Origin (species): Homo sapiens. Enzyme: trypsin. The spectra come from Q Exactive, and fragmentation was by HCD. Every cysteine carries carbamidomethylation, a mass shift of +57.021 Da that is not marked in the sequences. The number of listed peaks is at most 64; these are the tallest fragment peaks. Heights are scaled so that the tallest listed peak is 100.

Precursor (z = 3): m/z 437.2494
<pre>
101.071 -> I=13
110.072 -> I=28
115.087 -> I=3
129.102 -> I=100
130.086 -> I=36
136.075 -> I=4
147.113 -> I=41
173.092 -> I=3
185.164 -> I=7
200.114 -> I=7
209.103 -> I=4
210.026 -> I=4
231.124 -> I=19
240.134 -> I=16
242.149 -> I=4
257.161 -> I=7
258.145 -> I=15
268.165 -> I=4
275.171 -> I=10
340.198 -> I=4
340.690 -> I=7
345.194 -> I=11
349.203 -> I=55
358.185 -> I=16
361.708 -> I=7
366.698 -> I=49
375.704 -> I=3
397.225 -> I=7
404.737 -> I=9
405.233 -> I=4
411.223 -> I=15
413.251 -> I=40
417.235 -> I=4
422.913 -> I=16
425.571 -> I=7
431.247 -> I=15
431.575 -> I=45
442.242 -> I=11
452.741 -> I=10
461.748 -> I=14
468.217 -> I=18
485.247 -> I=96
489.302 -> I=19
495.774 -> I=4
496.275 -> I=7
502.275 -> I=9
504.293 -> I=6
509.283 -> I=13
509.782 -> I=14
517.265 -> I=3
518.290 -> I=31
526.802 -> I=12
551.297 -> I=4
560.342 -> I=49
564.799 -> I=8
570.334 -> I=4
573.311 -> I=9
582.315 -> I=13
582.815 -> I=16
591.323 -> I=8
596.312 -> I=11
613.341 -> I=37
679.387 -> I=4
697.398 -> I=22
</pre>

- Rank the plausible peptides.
  [Carbamyl]-RLGDKHATLQK (confidence 85%)

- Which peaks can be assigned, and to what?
  imm. Q = 101.071, imm. H = 110.072, y1-H2O+ = 129.102, y1-NH3+ = 130.086, y1+ = 147.113, AT internal = 173.092, b1+ = 200.114, HA internal = 209.103, LQ internal = 242.149, y2-H2O+ = 257.161, y2-NH3+ = 258.145, y2+ = 275.171, y6-H2O++ = 340.198, y6-NH3++ = 340.690, y6++ = 349.203, b6-H2O++ = 366.698, b6++ = 375.704, y7-NH3++ = 404.737, b7++ = 411.223, y7++ = 413.251, precursor-H2O+++ = 431.247, precursor-NH3+++ = 431.575, b8-H2O++ = 452.741, b8++ = 461.748, b4-NH3+ = 468.217, b4+ = 485.247, y4+ = 489.302, b9-H2O++ = 509.283, b9-H2O++ iso1 = 509.782, b9++ = 518.290, y5+ = 560.342, b10-H2O++ = 573.311, b10++ = 582.315, b10++ iso1 = 582.815, b5-NH3+ = 596.312, b5+ = 613.341, y6-H2O+ = 679.387, y6+ = 697.398

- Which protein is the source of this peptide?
  Transcription intermediary factor 1-beta (TRIM28, Q13263), residues 262 to 272.

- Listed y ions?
  y1, y2, y4, y5, y6 and y7.

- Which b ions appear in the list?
  b1, b4, b5, b6, b7, b8, b9 and b10.

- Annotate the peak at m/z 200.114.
  The peak at m/z 200.114 is the ion b1+, which here means the first residue (R), charge 1+.